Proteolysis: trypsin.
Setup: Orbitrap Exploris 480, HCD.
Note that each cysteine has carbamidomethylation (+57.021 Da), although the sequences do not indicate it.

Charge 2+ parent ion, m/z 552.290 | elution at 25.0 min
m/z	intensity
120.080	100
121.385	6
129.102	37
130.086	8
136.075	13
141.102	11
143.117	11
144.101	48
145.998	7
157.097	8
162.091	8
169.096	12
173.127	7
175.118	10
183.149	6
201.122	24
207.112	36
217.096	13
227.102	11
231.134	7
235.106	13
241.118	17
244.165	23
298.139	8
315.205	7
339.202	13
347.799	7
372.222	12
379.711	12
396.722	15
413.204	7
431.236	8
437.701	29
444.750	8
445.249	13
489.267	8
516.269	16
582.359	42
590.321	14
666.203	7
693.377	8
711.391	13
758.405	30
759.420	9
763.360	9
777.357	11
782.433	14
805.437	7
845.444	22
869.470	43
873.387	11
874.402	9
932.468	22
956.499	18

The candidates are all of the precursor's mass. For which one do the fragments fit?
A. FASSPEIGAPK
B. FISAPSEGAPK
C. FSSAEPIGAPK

Which one? C, FSSAEPIGAPK. Matched b and y fragment ions: 5 for A, 4 for B and 8 for C.

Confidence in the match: 99%
Interpreted peaks: 244.165: y2 +PK | 315.205: y3 +A | 372.222: y4 +G | 582.359: y6 +PI | 782.433: y8 +AE | 869.470: y9 +S | 956.499: y10 +S | 235.106: b2 +FS | 129.102: y1-H2O | 130.086: y1-NH3 | 217.096: b2-H2O | 207.112: a2 | 298.139: int AEP | 339.202: int PIGA | 120.080: immonium F